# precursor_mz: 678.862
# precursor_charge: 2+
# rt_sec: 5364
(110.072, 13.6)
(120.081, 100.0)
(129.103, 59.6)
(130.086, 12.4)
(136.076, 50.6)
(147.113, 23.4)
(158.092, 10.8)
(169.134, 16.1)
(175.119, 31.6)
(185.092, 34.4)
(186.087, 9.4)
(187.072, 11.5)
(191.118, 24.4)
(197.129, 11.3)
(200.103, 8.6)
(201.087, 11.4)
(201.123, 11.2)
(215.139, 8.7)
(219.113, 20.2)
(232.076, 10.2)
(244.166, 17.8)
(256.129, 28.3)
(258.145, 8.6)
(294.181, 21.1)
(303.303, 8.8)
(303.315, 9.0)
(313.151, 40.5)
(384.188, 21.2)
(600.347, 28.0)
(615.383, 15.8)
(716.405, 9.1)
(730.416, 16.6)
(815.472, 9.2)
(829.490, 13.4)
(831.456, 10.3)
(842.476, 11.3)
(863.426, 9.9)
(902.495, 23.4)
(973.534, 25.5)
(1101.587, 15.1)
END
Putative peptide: [Acetyl]-AAAGAAATDLEVVR - 99%
Mods: acetylation on the N-terminus
Chemical formula: C57H97N17O21
Explained intensity: 34%
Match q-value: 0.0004
Source protein: GPI-anchor transamidase component PIGS (Pigs, Q6PD26)
Location: 2-15
Species: Mus musculus
Order not fixed by the main ion series: A1-A2, L10-V13
Annotation:
158.092 → y1-NH3
175.119 → y1
185.092 → b2
200.103 → internal AAG
256.129 → b3
313.151 → b4
384.188 → b5
615.383 → y5
730.416 → y6
831.456 → y7
902.495 → y8
973.534 → y9
1101.587 → y11

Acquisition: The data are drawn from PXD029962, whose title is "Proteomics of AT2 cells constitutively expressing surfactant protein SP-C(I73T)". Organism(s): Mus musculus. Sample conditions: strain: C57BL/6J; material: isolated lung alveolar type 2 cells; genotype: wild type (WT/CreERT). For digestion, trypsin was used. Mass spectrometer: Q Exactive HF. Fragmentation method: HCD.